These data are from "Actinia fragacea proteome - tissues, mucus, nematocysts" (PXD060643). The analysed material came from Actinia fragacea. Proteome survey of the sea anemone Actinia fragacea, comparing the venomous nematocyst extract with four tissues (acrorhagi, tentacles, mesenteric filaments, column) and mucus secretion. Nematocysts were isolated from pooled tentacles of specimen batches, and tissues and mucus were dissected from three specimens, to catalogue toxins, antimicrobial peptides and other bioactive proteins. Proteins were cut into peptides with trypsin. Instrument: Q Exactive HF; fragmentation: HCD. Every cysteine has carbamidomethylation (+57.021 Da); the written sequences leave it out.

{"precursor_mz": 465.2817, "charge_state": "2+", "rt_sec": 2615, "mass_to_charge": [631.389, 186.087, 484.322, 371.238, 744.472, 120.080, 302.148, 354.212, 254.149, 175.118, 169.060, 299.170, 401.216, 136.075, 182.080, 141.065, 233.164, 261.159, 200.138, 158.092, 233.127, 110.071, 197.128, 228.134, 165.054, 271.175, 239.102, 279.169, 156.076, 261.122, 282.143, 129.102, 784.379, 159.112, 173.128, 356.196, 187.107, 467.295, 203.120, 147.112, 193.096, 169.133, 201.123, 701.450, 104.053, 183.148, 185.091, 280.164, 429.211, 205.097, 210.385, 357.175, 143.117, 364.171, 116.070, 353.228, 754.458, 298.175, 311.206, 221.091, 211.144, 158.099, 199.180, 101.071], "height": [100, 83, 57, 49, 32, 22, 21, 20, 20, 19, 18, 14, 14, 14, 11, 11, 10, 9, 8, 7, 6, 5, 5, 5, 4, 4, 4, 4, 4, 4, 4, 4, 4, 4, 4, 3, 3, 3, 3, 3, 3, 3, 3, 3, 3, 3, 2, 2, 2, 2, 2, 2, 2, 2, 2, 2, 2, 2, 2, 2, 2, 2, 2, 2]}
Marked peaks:
175.118 → y1
371.238 → y3
484.322 → y4
631.389 → y5
744.472 → y6
186.087 → b2
299.170 → b3
353.228 → y3-H2O
354.212 → y3-NH3
467.295 → y4-NH3
169.060 → b2-NH3
282.143 → b3-NH3
429.211 → b4-NH3
158.092 → a2
271.175 → a3
169.133 → int. PV-CO
183.148 → int. IP-CO
197.128 → int. PV
200.138 → int. NI-CO
211.144 → int. IP
228.134 → int. NI
233.164 → int. IF-CO
261.159 → int. IF
120.080 → F immonium
Match: ANIFIPVR
Confidence in the match: high, 99%
Close rivals: none
Mods: none
Molecular formula: C44H72N12O10
Monoisotopic mass: 928.5494 Da
Precursor error: -0.6 ppm
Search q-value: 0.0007
From protein: Sushi, von Willebrand factor type A, EGF and pentraxin domain-containing protein 1-like (LOC116291852, A0A6P8HQJ9)
Location: 115-122
Measured neutral mass: 928.549 Da